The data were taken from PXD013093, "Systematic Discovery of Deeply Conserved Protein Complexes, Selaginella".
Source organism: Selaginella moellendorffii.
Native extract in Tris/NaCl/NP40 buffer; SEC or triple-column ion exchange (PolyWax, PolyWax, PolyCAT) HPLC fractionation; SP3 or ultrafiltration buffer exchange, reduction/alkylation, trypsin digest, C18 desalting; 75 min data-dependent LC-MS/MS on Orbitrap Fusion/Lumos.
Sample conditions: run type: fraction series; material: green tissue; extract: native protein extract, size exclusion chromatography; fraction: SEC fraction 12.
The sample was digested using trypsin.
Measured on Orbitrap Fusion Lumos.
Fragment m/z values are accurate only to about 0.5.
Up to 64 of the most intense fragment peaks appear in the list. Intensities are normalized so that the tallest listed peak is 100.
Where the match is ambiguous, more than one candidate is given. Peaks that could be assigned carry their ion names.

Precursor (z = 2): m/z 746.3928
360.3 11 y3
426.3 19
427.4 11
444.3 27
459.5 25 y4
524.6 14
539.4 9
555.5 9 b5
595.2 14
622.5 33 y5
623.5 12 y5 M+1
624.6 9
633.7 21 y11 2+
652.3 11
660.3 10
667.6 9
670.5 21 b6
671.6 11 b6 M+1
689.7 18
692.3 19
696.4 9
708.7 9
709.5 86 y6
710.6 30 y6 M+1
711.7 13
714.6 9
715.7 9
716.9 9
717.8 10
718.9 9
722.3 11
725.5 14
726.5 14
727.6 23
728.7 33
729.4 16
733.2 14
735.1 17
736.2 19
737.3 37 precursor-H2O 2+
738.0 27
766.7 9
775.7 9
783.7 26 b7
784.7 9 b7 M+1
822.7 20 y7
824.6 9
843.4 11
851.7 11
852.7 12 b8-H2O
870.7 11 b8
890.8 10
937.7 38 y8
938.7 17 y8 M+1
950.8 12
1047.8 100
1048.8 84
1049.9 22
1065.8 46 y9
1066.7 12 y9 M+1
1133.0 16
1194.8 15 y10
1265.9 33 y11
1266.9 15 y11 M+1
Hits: {"ILAEQDISYVNAR": 0.99}
Molecular formula: C65H106N18O22 | Error: -1.2 ppm | Matched intensity: 43% | Cleavages seen: 9 of 12 | Protein: NADH dehydrogenase [ubiquinone] 1 alpha subcomplex subunit 13 (SELMODRAFT_167299, D8R2I3) | Location: 88-100